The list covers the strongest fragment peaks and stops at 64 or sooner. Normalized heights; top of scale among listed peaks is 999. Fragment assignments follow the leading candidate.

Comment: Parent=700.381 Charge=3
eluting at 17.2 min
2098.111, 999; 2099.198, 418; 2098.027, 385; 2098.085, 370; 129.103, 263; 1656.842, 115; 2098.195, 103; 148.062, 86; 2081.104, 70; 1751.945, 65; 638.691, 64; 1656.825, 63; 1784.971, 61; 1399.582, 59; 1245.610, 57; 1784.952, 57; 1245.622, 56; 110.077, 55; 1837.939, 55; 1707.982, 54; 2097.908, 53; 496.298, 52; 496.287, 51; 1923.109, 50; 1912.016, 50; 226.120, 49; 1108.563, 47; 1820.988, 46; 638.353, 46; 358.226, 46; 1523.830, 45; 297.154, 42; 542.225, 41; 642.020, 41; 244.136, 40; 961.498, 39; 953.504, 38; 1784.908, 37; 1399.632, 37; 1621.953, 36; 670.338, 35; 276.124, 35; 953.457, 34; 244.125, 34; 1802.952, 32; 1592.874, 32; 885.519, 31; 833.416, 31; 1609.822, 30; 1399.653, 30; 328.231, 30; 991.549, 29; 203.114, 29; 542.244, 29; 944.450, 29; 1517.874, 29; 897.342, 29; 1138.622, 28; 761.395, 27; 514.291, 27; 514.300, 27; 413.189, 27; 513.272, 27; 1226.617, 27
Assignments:
148.062 y1 +E
833.416 y7
961.498 y8 +Q
1108.563 y9 +F
1245.610 y10 +H
1656.842 y14
1784.952 y15 +K
638.353 y16^3 +K
514.300 b5
991.549 b9
496.287 b9^2
1138.622 b10 +F
1523.830 b13 +QEK
1751.945 b15 +VE
944.450 y8-17
297.154 b3-18
1820.988 b16-18
638.691 y16^3 iso1
First choice: ADKKAVIQHFQEKVESLE
Probability: 0.99
Formula: C93H151N25O30
Monoisotopic mass: 2098.1059 Da
Matched intensity: 18%
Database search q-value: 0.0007
Source protein: Amyloid-beta precursor protein (APP, P05067)
Protein positions: 426-443
Precursor neutral mass: 2098.121 Da
Residues the ladder does not order: A1-D2, V6-Q8, E12-K13, V14-E15, S16-L17

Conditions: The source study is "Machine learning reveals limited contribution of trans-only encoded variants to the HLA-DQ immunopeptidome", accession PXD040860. The sample material stems from Homo sapiens. Sample conditions: run type: fraction series; strain: IHW09084; material: HLA-homozygous B lymphoblastoid cells; medium: RPMI with 15% fetal bovine serum and sodium pyruvate; extract: HLA-DQ-bound peptides (SPVL3 antibody affinity eluate); fraction: RP-HPLC fraction 21. The experiment did not involve protease digestion of the sample. Spectra were acquired on TripleTOF 5600.